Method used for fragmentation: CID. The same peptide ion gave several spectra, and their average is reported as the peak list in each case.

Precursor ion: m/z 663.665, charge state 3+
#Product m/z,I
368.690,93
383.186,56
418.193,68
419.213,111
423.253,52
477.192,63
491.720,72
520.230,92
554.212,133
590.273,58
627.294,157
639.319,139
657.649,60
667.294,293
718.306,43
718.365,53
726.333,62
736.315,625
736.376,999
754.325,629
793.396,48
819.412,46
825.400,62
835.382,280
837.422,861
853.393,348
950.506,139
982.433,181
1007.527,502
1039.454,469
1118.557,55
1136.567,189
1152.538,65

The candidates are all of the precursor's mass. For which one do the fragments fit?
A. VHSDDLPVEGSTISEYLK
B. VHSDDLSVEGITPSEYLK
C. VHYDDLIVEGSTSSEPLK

Final answer: B, VHSDDLSVEGITPSEYLK.

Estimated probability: 0.99
Fragment matches:
368.690  y6 2+
418.193  b8-H2O 2+
419.213  y7 2+
423.253  y3
477.192  internal PSEY
491.720  b9 2+
520.230  b10 2+
554.212  b5
590.273  internal PSEYL
627.294  b12 2+
639.319  y5
657.649  p-H2O 3+
667.294  b6
726.333  a7
736.315  b7-H2O
736.376  y6
754.325  b7
819.412  y7-H2O
825.400  a8
835.382  b8-H2O
837.422  y7
853.393  b8
950.506  y8
982.433  b9
1007.527  y9
1039.454  b10
1118.557  y10-H2O
1136.567  y10
1152.538  b11